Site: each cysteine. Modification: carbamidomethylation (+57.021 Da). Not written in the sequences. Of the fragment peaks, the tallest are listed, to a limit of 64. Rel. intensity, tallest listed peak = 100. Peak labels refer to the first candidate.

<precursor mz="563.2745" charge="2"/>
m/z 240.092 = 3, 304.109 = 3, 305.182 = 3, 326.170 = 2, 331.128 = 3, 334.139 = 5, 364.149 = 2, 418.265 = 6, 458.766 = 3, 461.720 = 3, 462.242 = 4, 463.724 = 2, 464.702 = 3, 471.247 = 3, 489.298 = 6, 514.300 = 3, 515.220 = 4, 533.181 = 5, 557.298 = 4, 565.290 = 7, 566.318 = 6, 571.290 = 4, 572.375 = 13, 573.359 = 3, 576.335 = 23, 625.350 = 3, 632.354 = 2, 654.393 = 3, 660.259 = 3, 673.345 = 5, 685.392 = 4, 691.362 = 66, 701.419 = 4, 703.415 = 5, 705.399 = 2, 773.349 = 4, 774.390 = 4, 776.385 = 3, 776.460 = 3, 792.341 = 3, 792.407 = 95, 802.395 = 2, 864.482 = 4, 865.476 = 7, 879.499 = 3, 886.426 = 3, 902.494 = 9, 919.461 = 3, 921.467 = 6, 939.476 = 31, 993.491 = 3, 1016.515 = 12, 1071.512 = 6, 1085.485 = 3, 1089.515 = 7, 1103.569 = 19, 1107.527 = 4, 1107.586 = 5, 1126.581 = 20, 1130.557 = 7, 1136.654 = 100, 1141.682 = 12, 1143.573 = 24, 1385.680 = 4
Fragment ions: 305.182: y3 +SAK | 418.265: y4 +L | 489.298: y5 +A | 576.335: y6 +S | 691.362: y7 +D | 792.407: y8 +T | 939.476: y9 +F | 334.139: b3 +DAF | 673.345: y7-H2O | 774.390: y8-H2O | 921.467: y9-H2O | 993.491: y10-NH3 | 364.149: internal-FTD
Candidate: DAFTDSALSAK
Certainty: confident, 99%
Lower-ranked matches: -
Modifications: none | Calculated monoisotopic mass: 1124.5350 Da | Precursor error: -0.5 ppm | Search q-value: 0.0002 | Source protein: Ataxin-2 (Atxn2, O70305) | Residues: 321-331 | Observed mass: 1124.534 Da | Order taken from the database: D1-A2, S9-K11

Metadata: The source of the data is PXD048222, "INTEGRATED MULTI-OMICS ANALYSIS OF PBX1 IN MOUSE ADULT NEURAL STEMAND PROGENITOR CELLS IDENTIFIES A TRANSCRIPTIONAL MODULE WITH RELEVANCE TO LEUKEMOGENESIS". The sample comes from Mus musculus. Protein digestion was performed with trypsin. Source instrument: timsTOF Pro 2. Note that fragments of known charge are reported as if singly charged.